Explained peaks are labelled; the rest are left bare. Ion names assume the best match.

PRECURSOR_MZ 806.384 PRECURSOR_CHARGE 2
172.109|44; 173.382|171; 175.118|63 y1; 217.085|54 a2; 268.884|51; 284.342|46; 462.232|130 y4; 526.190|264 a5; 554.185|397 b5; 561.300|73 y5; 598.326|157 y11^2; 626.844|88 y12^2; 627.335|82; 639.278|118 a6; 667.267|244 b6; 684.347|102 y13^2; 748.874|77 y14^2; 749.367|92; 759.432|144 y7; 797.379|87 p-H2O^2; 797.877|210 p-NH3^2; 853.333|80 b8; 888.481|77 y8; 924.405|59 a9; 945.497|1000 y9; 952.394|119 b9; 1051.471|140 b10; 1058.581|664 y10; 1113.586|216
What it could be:
* DEDGHLGEVVVSAER [99%]
Chemical formula: C66H106N20O27 | Monoisotopic mass: 1610.7536 Da | Bond coverage: 12 of 14 | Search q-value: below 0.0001 | Protein match: Hypoxanthine phosphoribosyltransferase (hpt, A0A0D8FUN1) | Location: 5-19 | Measured neutral mass: 1610.753 Da

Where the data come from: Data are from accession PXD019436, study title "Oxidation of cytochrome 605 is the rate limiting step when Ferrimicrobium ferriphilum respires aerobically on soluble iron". The sample was sourced from Ferrimicrobium acidiphilum DSM 19497. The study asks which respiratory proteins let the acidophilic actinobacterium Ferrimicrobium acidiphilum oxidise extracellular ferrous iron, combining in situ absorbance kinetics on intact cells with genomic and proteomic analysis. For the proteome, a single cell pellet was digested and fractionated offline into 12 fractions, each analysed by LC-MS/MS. Sample conditions: strain: DSM 19497; material: cells. Protease used: trypsin. Fragmentation: HCD; instrument: Orbitrap Fusion.